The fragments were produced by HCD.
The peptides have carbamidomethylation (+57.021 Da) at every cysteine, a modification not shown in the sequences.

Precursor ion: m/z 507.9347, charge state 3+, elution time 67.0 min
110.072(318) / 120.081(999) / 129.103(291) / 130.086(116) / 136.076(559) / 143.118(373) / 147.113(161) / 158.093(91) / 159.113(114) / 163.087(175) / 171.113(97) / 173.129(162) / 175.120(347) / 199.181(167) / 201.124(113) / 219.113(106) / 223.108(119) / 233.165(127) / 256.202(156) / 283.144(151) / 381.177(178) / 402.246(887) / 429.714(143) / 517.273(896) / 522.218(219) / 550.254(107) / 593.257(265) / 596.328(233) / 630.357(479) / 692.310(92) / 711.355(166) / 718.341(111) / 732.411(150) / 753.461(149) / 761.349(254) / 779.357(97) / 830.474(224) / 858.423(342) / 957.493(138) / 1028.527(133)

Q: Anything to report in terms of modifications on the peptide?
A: Yes; carbamylation on the N-terminus.

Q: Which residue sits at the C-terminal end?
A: Arginine, R.

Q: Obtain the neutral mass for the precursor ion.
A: Using (m/z − 1.00728) × 3, the mass is 1520.782 Da.

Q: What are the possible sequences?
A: (+43.01)-FGHHAVSLLDGGLR
Posterior probability: 0.99
Alternatives: none close

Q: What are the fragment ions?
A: 110.072 imm. H, 120.081 imm. F, 143.118 int(AV-CO), 158.093 y1-NH3+, 163.087 a1+, 171.113 int(AV), 173.129 int(SL-CO), 175.120 y1+, 201.124 int(SL), 381.177 b7-H2O++, 402.246 y4+, 517.273 y5+, 522.218 b4+, 593.257 b5+, 630.357 y6+, 761.349 b7-H2O+, 779.357 b7+, 830.474 y8+

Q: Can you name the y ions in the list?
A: y1, y4, y5, y6 and y8.